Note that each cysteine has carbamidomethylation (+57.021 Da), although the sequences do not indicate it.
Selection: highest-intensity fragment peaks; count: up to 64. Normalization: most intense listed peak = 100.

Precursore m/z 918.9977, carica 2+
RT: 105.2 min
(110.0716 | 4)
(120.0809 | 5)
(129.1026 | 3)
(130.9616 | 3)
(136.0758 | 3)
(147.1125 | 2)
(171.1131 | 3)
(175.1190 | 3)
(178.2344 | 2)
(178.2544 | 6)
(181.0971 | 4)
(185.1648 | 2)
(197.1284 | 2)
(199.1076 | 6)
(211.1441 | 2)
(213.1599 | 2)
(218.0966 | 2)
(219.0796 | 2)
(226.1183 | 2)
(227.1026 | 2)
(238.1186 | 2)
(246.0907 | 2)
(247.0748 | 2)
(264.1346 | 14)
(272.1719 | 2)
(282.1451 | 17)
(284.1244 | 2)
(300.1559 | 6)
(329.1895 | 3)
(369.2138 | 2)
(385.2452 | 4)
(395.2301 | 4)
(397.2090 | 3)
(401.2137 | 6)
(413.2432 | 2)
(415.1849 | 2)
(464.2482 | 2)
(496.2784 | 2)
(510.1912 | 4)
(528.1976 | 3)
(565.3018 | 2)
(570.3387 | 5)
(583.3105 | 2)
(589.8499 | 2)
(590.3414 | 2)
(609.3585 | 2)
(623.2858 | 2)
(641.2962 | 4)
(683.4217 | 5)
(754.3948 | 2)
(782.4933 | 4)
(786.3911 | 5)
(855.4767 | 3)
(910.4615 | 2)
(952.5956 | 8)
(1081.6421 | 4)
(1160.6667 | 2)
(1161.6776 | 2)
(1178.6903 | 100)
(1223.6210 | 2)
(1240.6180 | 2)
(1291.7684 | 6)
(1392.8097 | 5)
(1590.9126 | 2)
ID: DMPTTLPEGLVIGAIGPR (prob. 99%)
Modifications: none
Chemical formula: C81H137N21O25S
Precursor error: -0.4 ppm
Explained intensity: 68%
Neutral mass: 1835.981 Da
Order not fixed by the main ion series: D1-M2, P3-T4, G9-L10, G13-I15
Ions assigned:
(110.0716 | 4) ?
(120.0809 | 5) ?
(129.1026 | 3) ?
(130.9616 | 3) ?
(136.0758 | 3) ?
(147.1125 | 2) ?
(171.1131 | 3) internal GL
(175.1190 | 3) y1
(178.2344 | 2) ?
(178.2544 | 6) ?
(181.0971 | 4) internal PT-H2O
(185.1648 | 2) internal LV-CO
(197.1284 | 2) ?
(199.1076 | 6) internal PT
(211.1441 | 2) internal LP
(213.1599 | 2) internal LV
(218.0966 | 2) ?
(219.0796 | 2) a2
(226.1183 | 2) ?
(227.1026 | 2) internal PE
(238.1186 | 2) ?
(246.0907 | 2) ?
(247.0748 | 2) b2
(264.1346 | 14) ?
(272.1719 | 2) y2
(282.1451 | 17) internal PTT-H2O
(284.1244 | 2) internal PEG
(300.1559 | 6) internal PTT
(329.1895 | 3) y3
(369.2138 | 2) ?
(385.2452 | 4) ?
(395.2301 | 4) ?
(397.2090 | 3) internal LPEG
(401.2137 | 6) ?
(413.2432 | 2) internal PTTL
(415.1849 | 2) ?
(464.2482 | 2) ?
(496.2784 | 2) y5-NH3
(510.1912 | 4) ?
(528.1976 | 3) ?
(565.3018 | 2) ?
(570.3387 | 5) y6
(583.3105 | 2) ?
(589.8499 | 2) y12(2+)
(590.3414 | 2) ?
(609.3585 | 2) internal PEGLVI
(623.2858 | 2) ?
(641.2962 | 4) b6-H2O
(683.4217 | 5) y7
(754.3948 | 2) ?
(782.4933 | 4) y8
(786.3911 | 5) ?
(855.4767 | 3) ?
(910.4615 | 2) ?
(952.5956 | 8) y10
(1081.6421 | 4) y11
(1160.6667 | 2) y12-H2O
(1161.6776 | 2) y12-NH3
(1178.6903 | 100) y12
(1223.6210 | 2) ?
(1240.6180 | 2) ?
(1291.7684 | 6) y13
(1392.8097 | 5) y14
(1590.9126 | 2) y16

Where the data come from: Taxon: Moorella thermoacetica ATCC 39073. Proteomics of the Moorella thermoacetica-CdS photosynthetic biohybrid system, aiming to clarify electron transport, CO2 fixation and energy production. The sample: strain: ATCC 39073. Proteins were digested with trypsin. Fragmentation by HCD; spectra measured on Orbitrap Fusion Lumos.